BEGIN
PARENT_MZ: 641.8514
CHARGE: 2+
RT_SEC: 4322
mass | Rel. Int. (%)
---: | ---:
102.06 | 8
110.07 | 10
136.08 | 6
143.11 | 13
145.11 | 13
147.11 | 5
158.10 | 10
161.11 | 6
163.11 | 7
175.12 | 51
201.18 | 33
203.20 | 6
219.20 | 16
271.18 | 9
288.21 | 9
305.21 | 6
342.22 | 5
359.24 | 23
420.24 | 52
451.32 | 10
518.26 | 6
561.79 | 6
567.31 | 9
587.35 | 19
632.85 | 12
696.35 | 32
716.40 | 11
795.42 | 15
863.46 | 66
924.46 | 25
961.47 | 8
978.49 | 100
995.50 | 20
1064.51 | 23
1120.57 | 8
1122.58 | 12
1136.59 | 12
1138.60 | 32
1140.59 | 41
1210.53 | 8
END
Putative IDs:
1. (itraq8)-DFEVEALR [0.99]
Mods: an iTRAQ 8-plex tag on the N-terminus
Molecular formula: C50[13C]7H91N14[15N]O18
Calculated monoisotopic mass: 1281.6872 Da
Precursor mass error: +0.8 ppm
Cleavages seen: 7 of 7
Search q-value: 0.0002
Observed mass: 1281.688 Da
Order not fixed by the main ion series: none
What each peak is:
175.12: y1
288.21: y2
359.24: y3
587.35: y5
716.40: y6
863.46: y7
420.24: b1
567.31: b2
696.35: b3
795.42: b4
924.46: b5
995.50: b6
158.10: y1-NH3
271.18: y2-NH3
342.22: y3-NH3
632.85: p-H2O++
305.21: whole tag

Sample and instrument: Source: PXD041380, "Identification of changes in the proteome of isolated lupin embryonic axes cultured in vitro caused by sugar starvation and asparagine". The study covers Lupinus albus and Lupinus mutabilis. Recorded for this sample: material: embryonic axes; time: 96 h in vitro culture; medium: Heller medium. Proteins were cut into peptides with trypsin. What were the spectra measured on? Q Exactive.